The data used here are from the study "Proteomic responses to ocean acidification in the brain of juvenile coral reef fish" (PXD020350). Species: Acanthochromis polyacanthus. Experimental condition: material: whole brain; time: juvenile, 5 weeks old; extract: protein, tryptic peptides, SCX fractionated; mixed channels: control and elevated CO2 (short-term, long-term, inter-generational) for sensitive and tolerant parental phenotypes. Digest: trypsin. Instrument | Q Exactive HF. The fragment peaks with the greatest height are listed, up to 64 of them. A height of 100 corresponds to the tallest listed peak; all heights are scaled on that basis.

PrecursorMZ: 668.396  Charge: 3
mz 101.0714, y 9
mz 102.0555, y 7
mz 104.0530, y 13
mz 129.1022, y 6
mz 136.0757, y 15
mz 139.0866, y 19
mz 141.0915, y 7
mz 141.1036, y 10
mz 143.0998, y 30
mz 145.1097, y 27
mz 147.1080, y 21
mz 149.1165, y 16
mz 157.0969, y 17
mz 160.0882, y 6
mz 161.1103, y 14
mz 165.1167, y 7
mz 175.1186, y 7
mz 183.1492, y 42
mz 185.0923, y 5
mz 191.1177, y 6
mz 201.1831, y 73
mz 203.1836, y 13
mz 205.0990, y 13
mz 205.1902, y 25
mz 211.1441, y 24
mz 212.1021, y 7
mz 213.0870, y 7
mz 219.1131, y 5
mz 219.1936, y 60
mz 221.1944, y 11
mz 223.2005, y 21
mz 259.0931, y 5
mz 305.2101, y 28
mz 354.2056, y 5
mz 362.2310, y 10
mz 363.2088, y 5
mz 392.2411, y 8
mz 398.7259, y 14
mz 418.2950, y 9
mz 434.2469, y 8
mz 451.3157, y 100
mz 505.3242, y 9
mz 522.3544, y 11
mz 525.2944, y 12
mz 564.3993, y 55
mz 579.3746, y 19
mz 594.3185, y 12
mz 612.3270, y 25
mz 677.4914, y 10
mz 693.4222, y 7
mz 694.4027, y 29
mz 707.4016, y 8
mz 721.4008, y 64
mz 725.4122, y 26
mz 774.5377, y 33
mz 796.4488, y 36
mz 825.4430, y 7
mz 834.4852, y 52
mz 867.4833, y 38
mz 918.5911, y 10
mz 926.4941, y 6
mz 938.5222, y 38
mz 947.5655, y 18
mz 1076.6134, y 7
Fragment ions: 451.3157 y1; 564.3993 y2; 677.4914 y3; 774.5377 y4; 918.5911 y6; 362.2310 b1; 525.2944 b2; 612.3270 b3; 725.4122 b4; 796.4488 b5; 867.4833 b6; 938.5222 b7; 594.3185 b3-H2O; 707.4016 b4-H2O; 136.0757 Y immonium; 305.2101 whole tag
Top candidate: (itraq8)-GYSIAAAFGSPIIK(itraq8) - 99%
PTMs: an iTRAQ 8-plex tag on the N-terminus and an iTRAQ 8-plex tag on K14
Elemental formula: C80[13C]14H151N21[15N]2O24
Share of listed intensity explained: 36%
Order taken from the database: G9-S10